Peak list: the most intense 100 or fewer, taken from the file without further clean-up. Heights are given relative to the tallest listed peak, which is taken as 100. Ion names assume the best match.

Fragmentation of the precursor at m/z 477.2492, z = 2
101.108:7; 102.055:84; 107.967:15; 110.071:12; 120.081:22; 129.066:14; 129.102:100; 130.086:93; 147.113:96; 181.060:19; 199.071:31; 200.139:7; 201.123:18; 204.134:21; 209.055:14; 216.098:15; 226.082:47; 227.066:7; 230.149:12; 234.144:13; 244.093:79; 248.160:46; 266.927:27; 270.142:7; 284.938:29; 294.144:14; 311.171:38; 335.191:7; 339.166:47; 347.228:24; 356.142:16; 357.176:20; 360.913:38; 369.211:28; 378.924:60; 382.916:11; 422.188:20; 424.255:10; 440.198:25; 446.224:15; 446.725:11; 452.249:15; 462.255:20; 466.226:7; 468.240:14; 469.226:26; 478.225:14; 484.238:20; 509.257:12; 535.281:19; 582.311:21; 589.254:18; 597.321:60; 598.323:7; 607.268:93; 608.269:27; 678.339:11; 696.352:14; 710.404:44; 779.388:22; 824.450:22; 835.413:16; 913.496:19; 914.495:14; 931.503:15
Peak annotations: 129.102 [y1-H2O]; 147.113 [y1]; 130.086 [y1-NH3]; 607.268 [b5]; 102.055 [a1]; 244.093 [b2]; 597.321 [y5]; 339.166 [b3-H2O]; 226.082 [b2-H2O]; 248.160 [y2]; 710.404 [y6]; 608.269 [b5 M+1]; 347.228 [y3]; 824.450 [y7]; 484.238 [y4]; 357.176 [b3]; 201.123 [int. VT]; 589.254 [b5-H2O]; 216.098 [a2]; 452.249 [b4-H2O]; 478.225 [int. NIID(na)]; 468.240 [precursor-H2O^2]; 230.149 [y2-H2O]; 466.226 [y4-H2O]; 227.066 [b2-NH3]; 598.323 [y5 M+1]; 101.108 [imm(K)]
Candidate peptides:
1) ENIIDVTK + a sodium ion in place of a proton (+21.982 Da) (site open) - very likely, 90%
Observed mass: 952.484 Da

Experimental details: The sample was prepared from Rattus norvegicus. Sample details: method: nanoLC-MS/MS, data-dependent acquisition, label-free. Proteins were proteolysed with trypsin.